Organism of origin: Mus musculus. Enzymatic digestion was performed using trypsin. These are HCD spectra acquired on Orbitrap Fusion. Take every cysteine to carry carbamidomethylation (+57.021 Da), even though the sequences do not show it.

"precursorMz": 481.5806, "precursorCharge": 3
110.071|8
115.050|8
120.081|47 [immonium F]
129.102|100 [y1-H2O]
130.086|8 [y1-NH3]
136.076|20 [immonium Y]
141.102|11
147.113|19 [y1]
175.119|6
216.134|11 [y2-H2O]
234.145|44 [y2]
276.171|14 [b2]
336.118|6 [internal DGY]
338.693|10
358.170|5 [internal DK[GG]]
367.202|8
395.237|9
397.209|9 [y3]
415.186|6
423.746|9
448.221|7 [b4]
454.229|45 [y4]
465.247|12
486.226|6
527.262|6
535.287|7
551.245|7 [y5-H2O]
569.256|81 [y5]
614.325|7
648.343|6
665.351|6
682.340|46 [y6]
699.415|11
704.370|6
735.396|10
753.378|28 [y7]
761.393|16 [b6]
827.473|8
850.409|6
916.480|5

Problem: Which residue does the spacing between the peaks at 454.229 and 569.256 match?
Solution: Here the gap is 115.027, a match for aspartate (D) with its residue mass of 115.027.

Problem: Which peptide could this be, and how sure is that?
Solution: FKGDK[GG]ALDGYSK (prob. 98%)

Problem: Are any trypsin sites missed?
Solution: 1, on the C-terminal side of K2.